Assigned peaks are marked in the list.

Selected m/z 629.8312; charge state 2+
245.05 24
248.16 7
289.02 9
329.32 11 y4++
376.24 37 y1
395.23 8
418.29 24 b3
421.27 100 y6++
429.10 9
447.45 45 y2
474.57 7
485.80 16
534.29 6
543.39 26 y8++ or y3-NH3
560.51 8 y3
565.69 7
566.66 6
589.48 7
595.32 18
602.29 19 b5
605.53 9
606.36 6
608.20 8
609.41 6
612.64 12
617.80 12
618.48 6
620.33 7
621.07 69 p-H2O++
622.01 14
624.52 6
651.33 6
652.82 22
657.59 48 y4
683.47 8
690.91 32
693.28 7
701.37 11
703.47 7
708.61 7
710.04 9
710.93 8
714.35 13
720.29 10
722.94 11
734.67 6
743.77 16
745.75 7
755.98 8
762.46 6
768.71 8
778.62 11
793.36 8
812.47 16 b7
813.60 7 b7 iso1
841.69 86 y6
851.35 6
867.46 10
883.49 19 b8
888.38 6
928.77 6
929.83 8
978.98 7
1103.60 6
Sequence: [Acetyl]-MDEPSPLAK[TMT6plex] (prob. 99%)
Modified residues: acetylation on the N-terminus and a TMT 6/10/11-plex tag on K9
Elemental formula: C52[13C]4H92N11[15N]O18S
Calculated monoisotopic mass: 1257.6478 Da
Bond coverage: 5 of 8
Organism: Mus musculus

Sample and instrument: Source organism: Mus musculus. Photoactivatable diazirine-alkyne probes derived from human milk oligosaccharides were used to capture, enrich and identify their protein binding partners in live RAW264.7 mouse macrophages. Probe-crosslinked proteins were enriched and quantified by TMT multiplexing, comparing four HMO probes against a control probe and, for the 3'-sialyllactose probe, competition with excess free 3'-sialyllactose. Recorded for this sample: strain: RAW 264.7; material: macrophage cells; extract: streptavidin enrichment of probe-crosslinked proteins. Cleavage enzyme: trypsin. Fragmentation was carried out by CID. Fragment masses are of low resolution, good to about 0.5 m/z.